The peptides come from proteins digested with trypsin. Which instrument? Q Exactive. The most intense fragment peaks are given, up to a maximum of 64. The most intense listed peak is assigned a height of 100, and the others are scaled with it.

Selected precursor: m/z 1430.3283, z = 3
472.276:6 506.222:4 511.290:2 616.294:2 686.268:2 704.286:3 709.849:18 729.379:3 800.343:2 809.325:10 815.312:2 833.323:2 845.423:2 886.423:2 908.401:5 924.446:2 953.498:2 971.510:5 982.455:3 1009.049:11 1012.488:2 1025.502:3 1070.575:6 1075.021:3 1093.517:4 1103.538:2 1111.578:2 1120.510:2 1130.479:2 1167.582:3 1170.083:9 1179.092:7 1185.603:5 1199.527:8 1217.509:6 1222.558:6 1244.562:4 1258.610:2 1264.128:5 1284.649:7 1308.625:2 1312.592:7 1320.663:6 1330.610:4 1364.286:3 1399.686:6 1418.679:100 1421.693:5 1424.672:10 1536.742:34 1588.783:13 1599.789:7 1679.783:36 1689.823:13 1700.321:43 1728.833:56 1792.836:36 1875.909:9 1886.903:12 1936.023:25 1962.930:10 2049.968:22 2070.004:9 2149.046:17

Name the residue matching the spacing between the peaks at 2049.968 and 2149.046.
The spacing of 99.078 matches valine (V), whose residue mass is 99.068.

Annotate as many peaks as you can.
506.222  y4
511.290  internal-PVEK(cam)
686.268  b7-H2O
704.286  b7
709.849  y12(2+)
809.325  y7
815.312  b8-H2O
833.323  b8
845.423  y15(2+)
908.401  y8
1025.502  y18(2+)
1075.021  y19(2+)
1093.517  y9
1120.510  b21(2+)
1217.509  b12
1222.558  y10
1264.128  y22(2+)
1320.663  y23(2+)
1418.679  y12
1421.693  y25(2+)
1424.672  parent-NH3(3+)
1536.742  y27(2+)
1588.783  y14
1689.823  y15
1700.321  y30(2+)
1728.833  y31(2+)
1875.909  y16
1962.930  y17
2049.968  y18
2149.046  y19

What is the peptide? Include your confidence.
{"AESETGEEGPMVTESDIQHIVSSWTGIPVEK(cam)VSTDESDR": "strong"}

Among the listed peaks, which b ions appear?
b7, b8, b12 and b21.

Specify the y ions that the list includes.
y4, y7, y8, y9, y10, y12, y14, y15, y16, y17, y18, y19, y22, y23, y25, y27, y30 and y31.

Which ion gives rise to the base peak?
At m/z 1418.679: y12, corresponding to the last 12 residues (PVEKVSTDESDR), charge 1+.

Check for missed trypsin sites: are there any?
None present.